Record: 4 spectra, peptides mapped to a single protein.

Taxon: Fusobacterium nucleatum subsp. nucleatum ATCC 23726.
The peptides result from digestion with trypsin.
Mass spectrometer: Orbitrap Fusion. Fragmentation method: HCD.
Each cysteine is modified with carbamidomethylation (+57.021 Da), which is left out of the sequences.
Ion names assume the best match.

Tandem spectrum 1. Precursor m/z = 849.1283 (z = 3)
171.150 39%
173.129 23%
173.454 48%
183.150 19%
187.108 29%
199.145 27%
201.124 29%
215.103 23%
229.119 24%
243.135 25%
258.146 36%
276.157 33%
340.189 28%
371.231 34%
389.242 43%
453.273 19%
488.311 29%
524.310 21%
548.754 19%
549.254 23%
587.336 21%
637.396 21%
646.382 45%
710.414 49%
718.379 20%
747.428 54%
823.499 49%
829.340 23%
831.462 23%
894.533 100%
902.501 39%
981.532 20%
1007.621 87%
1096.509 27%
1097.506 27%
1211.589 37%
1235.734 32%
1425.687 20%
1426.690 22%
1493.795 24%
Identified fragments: y2 = 276.157, y3 = 389.242, y4 = 488.311, y6 = 646.382, y7 = 747.428, y9 = 981.532, y11 = 1211.589, y13 = 1425.687, b3 = 371.231, b6 = 710.414, b7 = 823.499, b8 = 894.533, b9 = 1007.621, b11 = 1235.734, y2-H2O = 258.146, internal-TV-CO = 173.129, internal-DV-CO = 187.108, internal-TV = 201.124, internal-DV = 215.103, internal-ID = 229.119, internal-LE = 243.135, internal-LEP = 340.189, internal-LEPI = 453.273, internal-PIELA = 524.310, internal-PIELAL = 637.396, y13 iso1 = 1426.690
Rank 1: KLEPIELALIDVDDSFTGTVIEK
Conf.: 99%
Other candidates: nothing close

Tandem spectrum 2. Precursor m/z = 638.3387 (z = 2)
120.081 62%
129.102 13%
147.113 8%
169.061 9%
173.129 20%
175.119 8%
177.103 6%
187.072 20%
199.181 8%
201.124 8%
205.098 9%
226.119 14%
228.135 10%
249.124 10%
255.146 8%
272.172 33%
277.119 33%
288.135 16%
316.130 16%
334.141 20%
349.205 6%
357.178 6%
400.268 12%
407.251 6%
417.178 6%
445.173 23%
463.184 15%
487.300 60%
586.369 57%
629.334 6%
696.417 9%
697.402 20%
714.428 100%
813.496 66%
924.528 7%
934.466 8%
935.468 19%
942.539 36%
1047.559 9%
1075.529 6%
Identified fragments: y1 = 175.119, y2 = 272.172, y3 = 400.268, y4 = 487.300, y5 = 586.369, y6 = 714.428, y7 = 813.496, y7++ = 407.251, y8 = 942.539, b2 = 187.072, b3 = 334.141, b4 = 463.184, y2-NH3 = 255.146, y6-H2O = 696.417, y6-NH3 = 697.402, y6-NH3++ = 349.205, y8-H2O = 924.528, b2-H2O = 169.061, b3-H2O = 316.130, b4-H2O = 445.173, prec-H2O++ = 629.334, internal-GF-CO = 177.103, internal-GF = 205.098, internal-VQ = 228.135, internal-FE-CO = 249.124, internal-FE = 277.119, internal-EVQ = 357.178, immonium F = 120.081
Rank 1: EGFEVQVSKPR
Conf.: 99%
Other candidates: nothing close

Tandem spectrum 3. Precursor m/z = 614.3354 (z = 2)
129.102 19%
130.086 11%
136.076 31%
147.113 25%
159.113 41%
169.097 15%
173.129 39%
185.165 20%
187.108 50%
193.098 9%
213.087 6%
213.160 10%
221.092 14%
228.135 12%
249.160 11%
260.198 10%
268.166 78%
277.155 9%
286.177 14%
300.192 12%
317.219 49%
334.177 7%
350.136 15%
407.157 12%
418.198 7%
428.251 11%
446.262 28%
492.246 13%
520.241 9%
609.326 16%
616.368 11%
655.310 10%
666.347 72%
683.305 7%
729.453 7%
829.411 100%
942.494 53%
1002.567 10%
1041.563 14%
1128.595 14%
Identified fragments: y1 = 147.113, y2 = 260.198, y3 = 317.219, y4 = 446.262, y5 = 609.326, y6 = 666.347, y7 = 829.411, y8 = 942.494, y9 = 1041.563, y10 = 1128.595, b2 = 187.108, b3 = 286.177, y1-H2O = 129.102, y1-NH3 = 130.086, y3-NH3 = 300.192, y4-H2O = 428.251, b2-H2O = 169.097, b3-H2O = 268.166, a2 = 159.113, internal-VL-CO = 185.165, internal-YG-CO = 193.098, internal-VL = 213.160, internal-YG = 221.092, internal-LY-CO = 249.160, internal-LY = 277.155, internal-LYG = 334.177, internal-GYE = 350.136, internal-GYEG = 407.157, immonium Y = 136.076
Rank 1: VSVLYGYEGLK
Conf.: 99%
Other candidates: nothing close

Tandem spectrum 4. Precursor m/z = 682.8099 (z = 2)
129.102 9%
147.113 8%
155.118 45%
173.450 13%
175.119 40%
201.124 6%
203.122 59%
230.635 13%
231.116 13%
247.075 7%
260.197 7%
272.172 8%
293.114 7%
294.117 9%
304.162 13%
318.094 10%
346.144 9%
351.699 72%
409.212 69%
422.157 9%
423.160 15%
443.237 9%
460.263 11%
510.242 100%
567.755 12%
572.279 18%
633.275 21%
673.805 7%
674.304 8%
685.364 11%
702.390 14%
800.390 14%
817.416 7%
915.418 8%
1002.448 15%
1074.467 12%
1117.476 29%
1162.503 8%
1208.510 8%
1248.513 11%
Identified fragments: y1 = 175.119, y2 = 304.162, y3 = 460.263, y5 = 702.390, y5++ = 351.699, y6 = 817.416, y6++ = 409.212, y8++ = 510.242, y9++ = 567.755, y10++ = 633.275, b2 = 231.116, b3 = 346.144, y3-NH3 = 443.237, y4-NH3 = 572.279, y5-NH3 = 685.364, y6-NH3 = 800.390, y7-NH3 = 915.418, y8-NH3 = 1002.448, y9-NH3 = 1117.476, y10-NH3 = 1248.513, a2 = 203.122, prec-H2O++ = 673.805, internal-MD = 247.075, internal-DSD = 318.094, prec-H2O++ iso1 = 674.304
Rank 1: VMDSDDIERER
Conf.: 99%
Other candidates: nothing close

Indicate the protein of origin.
Large ribosomal subunit assembly factor BipA (typA, D5RAP1).

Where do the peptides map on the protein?
VMDSDDIERER (42-52), VSVLYGYEGLK (251-261), EGFEVQVSKPR (376-386), KLEPIELALIDVDDSFTGTVIEK (396-418).

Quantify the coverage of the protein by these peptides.
9% of the protein: 56 of 605 residues.